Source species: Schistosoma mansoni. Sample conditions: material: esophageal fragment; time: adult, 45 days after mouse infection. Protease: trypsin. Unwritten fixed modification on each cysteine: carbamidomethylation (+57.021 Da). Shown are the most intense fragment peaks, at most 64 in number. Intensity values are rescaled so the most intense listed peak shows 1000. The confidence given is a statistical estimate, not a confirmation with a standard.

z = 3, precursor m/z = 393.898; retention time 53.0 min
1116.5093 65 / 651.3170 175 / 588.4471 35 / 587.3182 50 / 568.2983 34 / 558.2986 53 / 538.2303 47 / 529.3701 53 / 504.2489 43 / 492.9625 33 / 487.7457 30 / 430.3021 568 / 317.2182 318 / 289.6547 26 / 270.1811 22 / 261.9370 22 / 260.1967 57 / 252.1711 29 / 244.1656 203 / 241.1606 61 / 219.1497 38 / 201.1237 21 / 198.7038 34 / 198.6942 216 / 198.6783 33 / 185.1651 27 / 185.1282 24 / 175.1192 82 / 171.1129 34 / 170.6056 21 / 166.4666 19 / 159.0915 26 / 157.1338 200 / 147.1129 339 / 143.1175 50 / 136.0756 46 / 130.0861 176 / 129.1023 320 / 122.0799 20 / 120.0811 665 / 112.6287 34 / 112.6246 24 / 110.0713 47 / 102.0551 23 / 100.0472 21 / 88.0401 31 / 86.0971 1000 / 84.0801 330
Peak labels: 147.1129: y1, 260.1967: y2, 317.2182: y3, 430.3021: y4, 529.3701: y5, 504.2489: b4, 651.3170: b5, 129.1023: y1-18, 130.0861: y1-17, 587.3182: b5-64, 143.1175: internal LG-28, 171.1129: internal LG, 270.1811: internal VLG, 84.0801: imm. K-17, 86.0971: imm. L/I, 88.0401: imm. D, 120.0811: imm. F
Likeliest peptide: M(+15.99)KLDFVLGLK
Confidence: near certain
PTMs: oxidation on M1
Chemical formula: C55H94N12O14S
Matched intensity: 73%
Bond coverage: 6 of 9
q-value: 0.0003
Protein match: Small ribosomal subunit protein uS4 (G4VTQ8)
Protein positions: 91-100
Taxon: Schistosoma mansoni
Observed mass: 1178.672 Da